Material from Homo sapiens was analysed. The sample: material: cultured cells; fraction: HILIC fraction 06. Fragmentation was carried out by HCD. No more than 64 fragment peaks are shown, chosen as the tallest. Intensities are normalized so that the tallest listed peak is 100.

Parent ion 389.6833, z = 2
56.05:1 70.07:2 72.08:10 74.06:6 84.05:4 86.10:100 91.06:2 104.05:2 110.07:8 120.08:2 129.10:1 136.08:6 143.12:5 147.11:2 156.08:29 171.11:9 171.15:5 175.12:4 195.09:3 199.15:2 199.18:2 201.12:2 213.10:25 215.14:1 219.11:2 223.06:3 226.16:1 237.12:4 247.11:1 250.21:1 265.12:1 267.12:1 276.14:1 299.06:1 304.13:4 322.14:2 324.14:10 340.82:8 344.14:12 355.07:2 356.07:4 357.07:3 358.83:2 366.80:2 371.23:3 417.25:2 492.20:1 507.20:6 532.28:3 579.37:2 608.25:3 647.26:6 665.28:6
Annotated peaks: {"T immonium": 74.06, "L/I immonium": 86.10, "M immonium": 104.05, "H immonium": 110.07, "Y immonium": 136.08, "a2": 143.12, "y1": 156.08, "b2": 171.11, "y2-H2O": 195.09, "y2": 213.10, "TY-CO internal": 237.12, "TY-H2O internal": 247.11, "TY internal": 265.12, "GTY-H2O internal": 304.13, "GTY internal": 322.14, "y6-H2O(2+)": 324.14, "y3": 344.14, "y4": 507.20, "y5": 608.25, "y6-H2O": 647.26, "y6": 665.28}
Best hit: LGTYMGH (firm, 99%)
PTMs: none | Chemical formula: C34H51N9O10S | Calculated monoisotopic mass: 777.3480 Da | Share of listed intensity explained: 76% | Backbone bonds with an ion: 6 of 6 | From protein: Eukaryotic translation initiation factor 3 subunit I (EIF3I, Q13347) | Residues: 45-51 | Protein's organism: Homo sapiens